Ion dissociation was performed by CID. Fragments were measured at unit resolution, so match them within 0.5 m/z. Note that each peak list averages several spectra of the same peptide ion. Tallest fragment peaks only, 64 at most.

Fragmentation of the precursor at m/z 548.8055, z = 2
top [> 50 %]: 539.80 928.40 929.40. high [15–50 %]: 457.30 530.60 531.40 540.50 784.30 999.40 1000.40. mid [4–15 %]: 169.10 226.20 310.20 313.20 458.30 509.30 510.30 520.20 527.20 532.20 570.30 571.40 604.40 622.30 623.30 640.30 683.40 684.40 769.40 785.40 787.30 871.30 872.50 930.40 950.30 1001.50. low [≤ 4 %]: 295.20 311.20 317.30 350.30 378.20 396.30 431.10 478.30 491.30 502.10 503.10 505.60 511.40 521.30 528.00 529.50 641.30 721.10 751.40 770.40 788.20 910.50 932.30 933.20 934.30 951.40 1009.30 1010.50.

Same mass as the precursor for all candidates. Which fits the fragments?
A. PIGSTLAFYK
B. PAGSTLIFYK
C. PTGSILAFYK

B

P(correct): 0.99
Fragment assignments: 928.40 (y8), 929.40 (y8+i), 539.80 (precursor-H2O^2), 999.40 (y9), 457.30 (y3), 1000.40 (y9+i), 784.30 (y6), 570.30 (y4), 310.20 (y2), 169.10 (b2), 683.40 (y5), 640.30 (b7), 458.30 (y3+i), 527.20 (b6), 787.30 (b8), 871.30 (y7), 785.40 (y6+i), 313.20 (b4), 509.30 (b6-H2O), 622.30 (b7-H2O), 226.20 (b3), 571.40 (y4+i), 684.40 (y5+i), 769.40 (b8-H2O), 950.30 (b9), 788.20 (b8+i), 295.20 (b4-H2O), 641.30 (b7+i), 770.40 (b8-H2O+i), 910.50 (y8-H2O)